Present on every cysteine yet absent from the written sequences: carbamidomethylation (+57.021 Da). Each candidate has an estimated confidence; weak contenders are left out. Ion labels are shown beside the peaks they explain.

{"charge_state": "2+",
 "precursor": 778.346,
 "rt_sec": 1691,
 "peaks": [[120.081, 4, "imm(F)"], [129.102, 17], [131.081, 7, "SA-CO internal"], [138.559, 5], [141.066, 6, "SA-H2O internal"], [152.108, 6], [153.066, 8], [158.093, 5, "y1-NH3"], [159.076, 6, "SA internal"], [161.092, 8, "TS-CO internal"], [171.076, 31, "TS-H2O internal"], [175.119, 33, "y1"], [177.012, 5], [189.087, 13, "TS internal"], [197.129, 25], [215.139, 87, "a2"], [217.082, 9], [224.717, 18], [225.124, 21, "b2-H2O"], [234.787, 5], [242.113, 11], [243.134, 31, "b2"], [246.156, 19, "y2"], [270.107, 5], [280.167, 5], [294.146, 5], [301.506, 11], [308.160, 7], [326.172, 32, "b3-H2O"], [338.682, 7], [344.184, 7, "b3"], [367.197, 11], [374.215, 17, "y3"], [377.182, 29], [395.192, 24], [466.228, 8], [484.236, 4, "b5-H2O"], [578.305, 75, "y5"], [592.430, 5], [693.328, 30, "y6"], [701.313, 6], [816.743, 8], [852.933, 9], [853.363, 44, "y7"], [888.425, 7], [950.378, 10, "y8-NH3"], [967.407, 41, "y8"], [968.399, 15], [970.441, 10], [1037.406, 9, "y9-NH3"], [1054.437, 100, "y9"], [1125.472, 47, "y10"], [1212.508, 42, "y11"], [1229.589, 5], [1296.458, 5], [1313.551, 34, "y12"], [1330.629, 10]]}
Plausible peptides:
1. ELTSASNCDGFQAR (0.99)
Mods: only the fixed ones; Elemental formula: C62H98N20O25S; Calculated monoisotopic mass: 1554.6733 Da; Precursor neutral mass: 1554.677 Da

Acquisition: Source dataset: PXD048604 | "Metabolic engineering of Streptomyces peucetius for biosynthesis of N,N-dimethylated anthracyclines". Sample organism: Streptomyces peucetius subsp. caesius. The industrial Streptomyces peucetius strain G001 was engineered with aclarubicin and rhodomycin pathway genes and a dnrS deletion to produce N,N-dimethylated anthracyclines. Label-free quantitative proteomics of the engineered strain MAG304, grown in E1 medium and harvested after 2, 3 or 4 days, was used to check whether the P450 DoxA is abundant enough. Proteins were cut into peptides with trypsin. The spectra come from Q Exactive HF, and fragmentation was by HCD.